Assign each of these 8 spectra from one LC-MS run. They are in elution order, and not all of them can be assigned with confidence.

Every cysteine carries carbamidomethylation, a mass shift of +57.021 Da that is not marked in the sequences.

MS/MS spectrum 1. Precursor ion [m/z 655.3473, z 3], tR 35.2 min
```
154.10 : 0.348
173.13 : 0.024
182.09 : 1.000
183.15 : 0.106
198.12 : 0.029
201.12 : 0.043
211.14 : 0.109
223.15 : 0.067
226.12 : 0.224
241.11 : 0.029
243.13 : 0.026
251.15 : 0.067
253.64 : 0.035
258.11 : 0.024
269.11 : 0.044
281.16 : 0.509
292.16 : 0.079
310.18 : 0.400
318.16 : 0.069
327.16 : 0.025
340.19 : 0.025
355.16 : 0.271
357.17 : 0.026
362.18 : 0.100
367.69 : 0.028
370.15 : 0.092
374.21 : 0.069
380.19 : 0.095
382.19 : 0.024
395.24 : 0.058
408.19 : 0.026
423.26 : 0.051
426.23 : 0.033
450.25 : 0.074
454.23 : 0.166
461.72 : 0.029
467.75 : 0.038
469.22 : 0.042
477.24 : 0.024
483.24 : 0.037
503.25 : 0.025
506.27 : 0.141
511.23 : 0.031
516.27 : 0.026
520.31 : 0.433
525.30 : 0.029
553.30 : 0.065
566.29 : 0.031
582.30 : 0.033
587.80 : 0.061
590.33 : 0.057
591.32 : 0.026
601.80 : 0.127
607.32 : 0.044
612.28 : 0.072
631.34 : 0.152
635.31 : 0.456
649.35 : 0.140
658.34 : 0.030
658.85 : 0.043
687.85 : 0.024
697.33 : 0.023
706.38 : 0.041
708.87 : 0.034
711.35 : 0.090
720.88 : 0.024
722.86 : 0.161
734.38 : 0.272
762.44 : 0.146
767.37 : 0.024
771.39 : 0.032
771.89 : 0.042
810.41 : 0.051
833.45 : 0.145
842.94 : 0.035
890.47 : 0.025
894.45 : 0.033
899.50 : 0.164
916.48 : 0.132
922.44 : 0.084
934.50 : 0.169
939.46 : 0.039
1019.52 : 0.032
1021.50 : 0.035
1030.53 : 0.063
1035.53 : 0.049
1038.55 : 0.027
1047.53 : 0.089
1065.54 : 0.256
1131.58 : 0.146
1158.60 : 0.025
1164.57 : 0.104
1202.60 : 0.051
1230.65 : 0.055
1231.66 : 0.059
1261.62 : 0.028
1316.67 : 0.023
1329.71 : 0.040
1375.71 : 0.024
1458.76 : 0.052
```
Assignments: 310.18 = y2 +YK, 423.26 = y3 +L, 520.31 = y4 +P, 649.35 = y5 +E, 762.44 = y6 +I, 899.50 = y7 +H, 450.25 = y7(2+), 1030.53 = y8 +M, 1131.58 = y9 +T, 566.29 = y9(2+), 1230.65 = y10 +V, 1329.71 = y11 +V, 720.88 = y12(2+) +E(-h2o), 635.31 = b6, 734.38 = b7 +V, 833.45 = b8 +V, 934.50 = b9 +T, 1065.54 = b10 +M, 1202.60 = b11 +H, 601.80 = b11(2+), 658.34 = b12(2+) +I, 722.86 = b13(2+) +E, 771.39 = b14(2+) +P, 292.16 = y2-H2O, 631.34 = y5-H2O, 607.32 = y10-NH3(2+), 182.09 = b2-H2O, 281.16 = b3-H2O, 506.27 = b5-H2O, 916.48 = b9-H2O, 1047.53 = b10-H2O, 706.38 = a7, 173.13 = int(VT-CO), 183.15 = int(PL-CO), 198.12 = int(PQ-CO), 201.12 = int(VT), 211.14 = int(PL), 223.15 = int(HI-CO), 226.12 = int(PQ), 241.11 = int(MH-CO), 243.13 = int(IE), 251.15 = int(HI), 269.11 = int(MH), 340.19 = int(IEP), 362.18 = int(HIE-H2O), 370.15 = int(TMH), 374.21 = int(PLY), 380.19 = int(HIE), 382.19 = int(MHI), 469.22 = int(VTMH), 477.24 = int(HIEP), 483.24 = int(TMHI), 503.25 = int(EPLY), 511.23 = int(MHIE), 658.85 = b12(2+) M+1, 771.89 = b14(2+) M+1, 1231.66 = y10 M+1
Putative peptide: QAVPQE(-h2o)VVTMHIEPLYK (45%)

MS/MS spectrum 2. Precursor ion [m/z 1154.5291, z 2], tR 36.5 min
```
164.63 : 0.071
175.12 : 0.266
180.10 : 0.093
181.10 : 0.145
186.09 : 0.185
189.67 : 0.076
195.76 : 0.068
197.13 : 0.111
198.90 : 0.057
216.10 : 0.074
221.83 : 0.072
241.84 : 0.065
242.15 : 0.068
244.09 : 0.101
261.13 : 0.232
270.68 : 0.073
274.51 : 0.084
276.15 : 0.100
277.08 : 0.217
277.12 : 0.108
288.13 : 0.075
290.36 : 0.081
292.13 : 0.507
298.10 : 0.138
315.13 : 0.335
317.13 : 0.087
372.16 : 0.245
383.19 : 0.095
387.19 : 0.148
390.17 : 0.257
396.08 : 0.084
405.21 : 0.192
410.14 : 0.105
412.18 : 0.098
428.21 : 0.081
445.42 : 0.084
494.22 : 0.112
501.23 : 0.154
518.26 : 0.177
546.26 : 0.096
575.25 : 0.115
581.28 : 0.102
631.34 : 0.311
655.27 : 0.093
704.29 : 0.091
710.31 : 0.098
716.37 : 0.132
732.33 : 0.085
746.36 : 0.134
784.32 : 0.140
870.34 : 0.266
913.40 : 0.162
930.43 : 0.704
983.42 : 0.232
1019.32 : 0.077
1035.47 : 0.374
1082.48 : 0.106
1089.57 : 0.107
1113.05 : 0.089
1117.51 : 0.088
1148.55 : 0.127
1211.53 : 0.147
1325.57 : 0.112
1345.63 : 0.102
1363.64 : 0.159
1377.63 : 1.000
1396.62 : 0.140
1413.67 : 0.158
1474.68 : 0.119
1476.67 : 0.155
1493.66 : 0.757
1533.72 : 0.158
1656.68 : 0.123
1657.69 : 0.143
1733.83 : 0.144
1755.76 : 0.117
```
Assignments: 276.15 = y2 +EK, 518.26 = y4 +NQ, 631.34 = y5 +L, 746.36 = y6 +D, 1035.47 = y8 +SW(ox), 1148.55 = y9 +I, 1363.64 = y11 +SQ, 1733.83 = y14 +ELQ, 186.09 = b2 +AN, 315.13 = b3 +E, 428.21 = b4 +I, 575.25 = b5 +M(ox), 704.29 = b6 +E, 387.19 = y3-NH3, 501.23 = y4-NH3, 930.43 = y7-H2O, 1345.63 = y11-H2O, 1474.68 = y12-NH3, 298.10 = b3-NH3, 372.16 = int(EIM(ox)-H2O), 390.17 = int(EIM(ox))
Putative peptide: ANEIM(ox)ELQSQISW(ox)DLNQEK (75%)

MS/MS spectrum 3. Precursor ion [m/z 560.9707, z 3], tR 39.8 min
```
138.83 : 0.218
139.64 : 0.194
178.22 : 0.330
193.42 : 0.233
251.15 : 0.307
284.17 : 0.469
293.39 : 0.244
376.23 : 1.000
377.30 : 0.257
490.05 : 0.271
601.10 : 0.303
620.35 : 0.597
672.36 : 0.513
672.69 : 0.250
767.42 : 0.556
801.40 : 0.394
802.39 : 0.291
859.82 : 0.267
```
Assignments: 284.17 = y2 +HK, 672.36 = y6, 801.40 = y7 +E, 376.23 = b3 +(+26)-HLV, 620.35 = b5 +PF, 767.42 = b6 +F, 251.15 = int(LH)
Putative peptide: (+26)-HLVPFFIETSSLHK (35%)

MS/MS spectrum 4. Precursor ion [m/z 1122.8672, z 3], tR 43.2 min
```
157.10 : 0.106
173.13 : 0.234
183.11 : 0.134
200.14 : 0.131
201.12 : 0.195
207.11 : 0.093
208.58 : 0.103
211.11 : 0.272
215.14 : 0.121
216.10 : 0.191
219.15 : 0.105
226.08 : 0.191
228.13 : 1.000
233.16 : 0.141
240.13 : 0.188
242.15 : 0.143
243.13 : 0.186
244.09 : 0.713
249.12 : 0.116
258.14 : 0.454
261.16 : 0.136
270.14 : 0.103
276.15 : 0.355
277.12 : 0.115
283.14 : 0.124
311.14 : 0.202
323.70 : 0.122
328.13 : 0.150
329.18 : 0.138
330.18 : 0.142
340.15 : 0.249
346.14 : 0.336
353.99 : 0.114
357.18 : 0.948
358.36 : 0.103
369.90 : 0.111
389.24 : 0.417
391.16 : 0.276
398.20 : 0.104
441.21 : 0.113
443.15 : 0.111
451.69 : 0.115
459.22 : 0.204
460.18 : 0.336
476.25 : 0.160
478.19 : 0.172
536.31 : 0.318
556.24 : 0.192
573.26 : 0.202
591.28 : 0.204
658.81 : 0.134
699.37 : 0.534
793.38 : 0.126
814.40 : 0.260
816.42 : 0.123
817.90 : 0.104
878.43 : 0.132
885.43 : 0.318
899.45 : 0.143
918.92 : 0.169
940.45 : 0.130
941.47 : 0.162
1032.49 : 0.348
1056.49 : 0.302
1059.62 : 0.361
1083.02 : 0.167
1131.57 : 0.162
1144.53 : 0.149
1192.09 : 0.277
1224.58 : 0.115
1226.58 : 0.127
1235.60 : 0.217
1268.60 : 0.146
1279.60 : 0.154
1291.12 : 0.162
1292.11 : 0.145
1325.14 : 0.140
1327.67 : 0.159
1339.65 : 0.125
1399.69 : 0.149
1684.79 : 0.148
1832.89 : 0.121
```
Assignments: 276.15 = y2 +EK, 389.24 = y3 +L, 536.31 = y4 +F, 699.37 = y5 +Y, 814.40 = y6 +D, 885.43 = y7 +A, 1032.49 = y8 +F, 1131.57 = y9 +V, 228.13 = b2 +IN, 357.18 = b3 +E, 591.28 = b5 +FS, 258.14 = y2-H2O, 211.11 = b2-NH3, 340.15 = b3-NH3, 573.26 = b5-H2O, 1268.60 = b22-NH3(2+), 200.14 = a2, 329.18 = a3, 391.16 = int(NEF), 478.19 = int(NEFS)
Putative peptide: INEFSIQ(deam)SPSLKDRDEDLM(ox)VFADYFLEK (80%) or INEFSIQSPSLKDRDEDLM(ox)VFADYFLEK picked at isotope +1 (10%)
The extra dalton could be deamidation or an isotope peak.

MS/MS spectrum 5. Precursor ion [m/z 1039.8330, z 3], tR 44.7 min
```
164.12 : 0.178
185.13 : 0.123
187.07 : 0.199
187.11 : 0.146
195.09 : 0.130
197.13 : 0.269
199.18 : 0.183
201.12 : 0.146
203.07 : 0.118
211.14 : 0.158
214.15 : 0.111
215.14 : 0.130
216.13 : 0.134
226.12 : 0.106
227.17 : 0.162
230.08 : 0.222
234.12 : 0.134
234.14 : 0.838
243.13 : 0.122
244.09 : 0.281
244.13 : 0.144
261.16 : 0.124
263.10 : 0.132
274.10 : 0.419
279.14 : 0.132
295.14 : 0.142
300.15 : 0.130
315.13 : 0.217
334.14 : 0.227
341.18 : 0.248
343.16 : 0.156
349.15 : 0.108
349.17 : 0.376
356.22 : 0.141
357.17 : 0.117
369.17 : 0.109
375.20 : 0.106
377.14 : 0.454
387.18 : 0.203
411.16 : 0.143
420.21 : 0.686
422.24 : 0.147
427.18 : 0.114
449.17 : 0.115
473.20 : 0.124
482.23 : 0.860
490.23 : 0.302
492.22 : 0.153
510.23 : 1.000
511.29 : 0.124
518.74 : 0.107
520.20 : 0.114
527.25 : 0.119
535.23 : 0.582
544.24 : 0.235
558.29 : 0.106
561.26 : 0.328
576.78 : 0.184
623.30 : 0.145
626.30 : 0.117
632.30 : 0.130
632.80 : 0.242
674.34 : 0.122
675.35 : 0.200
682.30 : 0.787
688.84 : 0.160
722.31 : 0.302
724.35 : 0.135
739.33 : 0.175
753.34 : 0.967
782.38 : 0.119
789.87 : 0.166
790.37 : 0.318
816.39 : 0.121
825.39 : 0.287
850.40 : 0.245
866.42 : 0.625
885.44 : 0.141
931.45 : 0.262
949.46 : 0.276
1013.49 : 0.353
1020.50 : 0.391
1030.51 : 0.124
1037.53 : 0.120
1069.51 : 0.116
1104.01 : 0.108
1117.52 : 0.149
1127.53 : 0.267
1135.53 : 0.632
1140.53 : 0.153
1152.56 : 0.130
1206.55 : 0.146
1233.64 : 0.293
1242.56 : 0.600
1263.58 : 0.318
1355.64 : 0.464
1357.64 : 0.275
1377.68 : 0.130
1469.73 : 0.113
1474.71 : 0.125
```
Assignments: 234.14 = y2 +SK, 349.17 = y3 +D, 420.21 = y4 +A, 535.23 = y5 +D, 682.30 = y6 +F, 753.34 = y7 +A, 866.42 = y8 +L, 1013.49 = y9 +F, 1127.53 = y10 +N, 1242.56 = y11 +D, 1355.64 = y12 +I, 187.11 = b2 +VS, 510.23 = b5 +EGH, 722.31 = b7 +PD, 850.40 = b8 +K, 949.46 = b9 +V, 1020.50 = b10 +A, 1135.53 = b11 +D, 1263.58 = b12 +Q, 632.30 = b12(2+), 688.84 = b13(2+) +I, 789.87 = b15(2+) +SD, 825.39 = b16(2+) +A, 216.13 = y2-H2O, 492.22 = b5-H2O, 295.14 = b6-H2O(2+), 931.45 = b9-H2O, 1117.52 = b11-H2O, 623.30 = b12-H2O(2+), 816.39 = b16-H2O(2+), 482.23 = a5, 185.13 = int(AL), 187.07 = int(EG), 195.09 = int(GH), 199.18 = int(LI-CO), 201.12 = int(IS), 203.07 = int(SD), 227.17 = int(LI), 230.08 = int(DN), 244.09 = int(DQ), 244.13 = int(DK), 261.16 = int(FL), 263.10 = int(FD), 274.10 = int(SEG), 300.15 = int(DAL), 315.13 = int(ADQ), 334.14 = int(AFD), 341.18 = int(PDK), 343.16 = int(IDN), 357.17 = int(DQI), 375.20 = int(NFL), 377.14 = int(DNF), 387.18 = int(ISDA), 411.16 = int(SEGH), 449.17 = int(FDAD), 490.23 = int(IDNF), 511.29 = int(PDKVA)
Putative peptide: VSEGHPDKVADQISDALIDNFLAFDADSK (99%)

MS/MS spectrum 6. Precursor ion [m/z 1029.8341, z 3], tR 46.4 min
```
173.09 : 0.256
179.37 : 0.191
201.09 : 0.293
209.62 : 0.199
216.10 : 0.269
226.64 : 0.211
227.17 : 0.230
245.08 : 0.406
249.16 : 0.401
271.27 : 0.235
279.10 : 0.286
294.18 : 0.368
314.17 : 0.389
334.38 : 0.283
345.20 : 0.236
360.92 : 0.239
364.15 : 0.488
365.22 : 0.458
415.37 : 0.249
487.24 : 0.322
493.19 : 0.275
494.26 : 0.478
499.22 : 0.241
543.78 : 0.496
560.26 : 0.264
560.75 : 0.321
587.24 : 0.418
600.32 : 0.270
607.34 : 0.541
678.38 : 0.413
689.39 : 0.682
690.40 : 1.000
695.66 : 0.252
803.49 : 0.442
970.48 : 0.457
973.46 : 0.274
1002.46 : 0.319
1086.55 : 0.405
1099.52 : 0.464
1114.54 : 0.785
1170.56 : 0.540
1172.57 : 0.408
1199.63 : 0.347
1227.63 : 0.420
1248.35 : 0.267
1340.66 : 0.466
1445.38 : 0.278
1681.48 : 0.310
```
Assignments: 294.18 = y2 +FK, 365.22 = y3 +A, 494.26 = y4 +E, 607.34 = y5 +I, 678.38 = y6 +A, 970.48 = y8 +YE, 1099.52 = y9 +E, 1170.56 = y10 +A, 1340.66 = y12 +GL, 201.09 = b2 +AE, 587.24 = b5 +DRN(deam), 1114.54 = b10, 1227.63 = b11 +L, 173.09 = a2, 1086.55 = a10, 1199.63 = a11, 314.17 = int(LAE), 364.15 = int(AEY), 493.19 = int(AEYE)
Putative peptide: AEDRN(deam)KNTAILYDELGLAEYEAIEAFK (55%) or AEDR(cit)NKNTAILYDELGLAEYEAIEAFK (20%) or AEDRNKN(deam)TAILYDELGLAEYEAIEAFK (10%)
Localization is not certain.

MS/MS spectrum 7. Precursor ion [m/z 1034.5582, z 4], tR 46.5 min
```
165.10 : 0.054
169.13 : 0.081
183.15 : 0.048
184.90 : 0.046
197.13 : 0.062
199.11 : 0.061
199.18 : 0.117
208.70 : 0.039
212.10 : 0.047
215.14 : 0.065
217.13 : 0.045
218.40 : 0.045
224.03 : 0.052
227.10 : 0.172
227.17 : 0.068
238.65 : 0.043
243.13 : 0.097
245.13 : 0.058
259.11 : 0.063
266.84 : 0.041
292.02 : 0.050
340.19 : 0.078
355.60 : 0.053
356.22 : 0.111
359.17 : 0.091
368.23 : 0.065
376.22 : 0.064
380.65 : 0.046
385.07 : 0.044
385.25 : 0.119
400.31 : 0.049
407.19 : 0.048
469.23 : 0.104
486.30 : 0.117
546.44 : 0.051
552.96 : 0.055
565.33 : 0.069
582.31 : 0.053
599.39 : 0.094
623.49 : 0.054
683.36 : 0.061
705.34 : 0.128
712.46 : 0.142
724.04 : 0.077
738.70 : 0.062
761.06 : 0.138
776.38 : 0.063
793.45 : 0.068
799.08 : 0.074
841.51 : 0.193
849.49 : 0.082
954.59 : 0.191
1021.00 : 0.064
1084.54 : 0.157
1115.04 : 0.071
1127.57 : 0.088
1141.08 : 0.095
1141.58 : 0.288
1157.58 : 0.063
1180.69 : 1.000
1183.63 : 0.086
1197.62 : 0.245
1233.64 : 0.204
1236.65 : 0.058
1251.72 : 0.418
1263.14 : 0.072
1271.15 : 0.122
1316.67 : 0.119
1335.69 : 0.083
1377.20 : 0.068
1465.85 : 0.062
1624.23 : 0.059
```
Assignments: 385.25 = y3 +PIR, 486.30 = y4 +T, 599.39 = y5 +I, 712.46 = y6 +I, 841.51 = y7 +E, 954.59 = y8 +I, 1180.69 = y10 +PE, 1251.72 = y11 +A, 1465.85 = y13 +TI, 849.49 = b9, 1084.54 = b22(2+), 1141.08 = b23(2+) +L, 761.06 = b23(3+), 1197.62 = b24(2+) +I, 1271.15 = b25(2+) +F, 1141.58 = b33(3+), 368.23 = y3-NH3, 1377.20 = b27-NH3(2+), 197.13 = int(TI-H2O), 199.11 = int(TP), 199.18 = int(LI-CO), 215.14 = int(TI), 227.10 = int(PE), 227.17 = int(LI), 243.13 = int(EI), 340.19 = int(PEI), 356.22 = int(IEI), 469.23 = int(PEIE), 582.31 = int(PEIEI)
Putative peptide: KVGATAIAHGSTGAGNDQIRFDLIFQTIAPEIEIITPIR picked at isotope +1 (90%)

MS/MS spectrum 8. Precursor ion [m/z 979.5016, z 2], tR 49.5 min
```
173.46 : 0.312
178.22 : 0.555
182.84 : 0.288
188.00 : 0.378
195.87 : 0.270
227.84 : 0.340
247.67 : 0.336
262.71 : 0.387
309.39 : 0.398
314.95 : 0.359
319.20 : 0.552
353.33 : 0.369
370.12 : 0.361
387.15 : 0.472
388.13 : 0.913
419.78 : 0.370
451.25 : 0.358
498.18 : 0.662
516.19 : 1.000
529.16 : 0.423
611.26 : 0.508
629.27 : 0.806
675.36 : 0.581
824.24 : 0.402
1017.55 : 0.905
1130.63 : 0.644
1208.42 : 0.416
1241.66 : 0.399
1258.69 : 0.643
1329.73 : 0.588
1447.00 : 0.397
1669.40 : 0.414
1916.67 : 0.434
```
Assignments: 319.20 = y3 +TAK, 675.36 = y6 +NEL, 1017.55 = y10, 1130.63 = y11 +I, 1258.69 = y12 +Q, 1329.73 = y13 +A, 388.13 = b3 +(ac)-TDE, 516.19 = b4 +Q, 629.27 = b5 +L, 1241.66 = y12-NH3, 370.12 = b3-H2O, 498.18 = b4-H2O, 611.26 = b5-H2O
Putative peptide: (ac)-TDEQLAQITAAVNELTAK (30%)

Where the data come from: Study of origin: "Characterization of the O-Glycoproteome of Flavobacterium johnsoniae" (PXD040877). The sample derives from Flavobacterium johnsoniae UW101. Experimental condition: strain: UW101; material: soluble fraction; extract: SDS-PAGE gel bands, trypsin digest. Digest: trypsin. Spectrometer: Orbitrap Fusion Lumos.